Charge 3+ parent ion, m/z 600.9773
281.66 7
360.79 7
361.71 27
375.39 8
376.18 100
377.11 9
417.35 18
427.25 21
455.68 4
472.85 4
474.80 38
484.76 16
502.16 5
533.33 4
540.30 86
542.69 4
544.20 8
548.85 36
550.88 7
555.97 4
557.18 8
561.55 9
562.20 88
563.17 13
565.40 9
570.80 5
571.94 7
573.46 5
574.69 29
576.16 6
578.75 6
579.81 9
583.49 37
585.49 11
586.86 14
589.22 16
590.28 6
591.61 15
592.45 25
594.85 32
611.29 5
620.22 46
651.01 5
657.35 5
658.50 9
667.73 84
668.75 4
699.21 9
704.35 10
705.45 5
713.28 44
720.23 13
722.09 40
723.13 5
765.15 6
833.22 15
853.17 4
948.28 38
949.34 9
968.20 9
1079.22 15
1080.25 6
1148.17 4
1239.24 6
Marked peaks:
376.18: y1 +K[TMT6plex]
562.20: y2 +W
281.66: y2^2+
722.09: y3 +C[Carbamidomethyl]
361.71: y3^2+
853.17: y4 +M
427.25: y4^2+
968.20: y5 +D
484.76: y5^2+
557.18: b3 +[TMT6plex]-AQQ
720.23: b4 +Y
833.22: b5 +L
417.35: b5^2+
948.28: b6 +D
474.80: b6^2+
1079.22: b7 +M
540.30: b7^2+
1239.24: b8 +C[Carbamidomethyl]
620.22: b8^2+
713.28: b9^2+ +W
544.20: y2-H2O
611.29: b8-H2O^2+
704.35: b9-H2O^2+ or y3-H2O
594.85: prec-H2O^3+
377.11: y1 iso1
563.17: y2 iso1
723.13: y3 iso1
949.34: b6 iso1
1080.25: b7 iso1
Best match: [TMT6plex]-AQQYLDMC[Carbamidomethyl]WK[TMT6plex]
Estimated probability: 99%
Calculated mass: 1799.9104 Da | Matched intensity: 63% | Protein: Formin-binding protein 1-like (Fnbp1l, Q8K012) | Residues: 122-131

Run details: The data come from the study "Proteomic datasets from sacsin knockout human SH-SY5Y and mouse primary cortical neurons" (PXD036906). Sample from Mus musculus. Proteins were proteolysed with trypsin. Ions fragmented via CID. The fragment scans are low resolution (about ±0.5 m/z).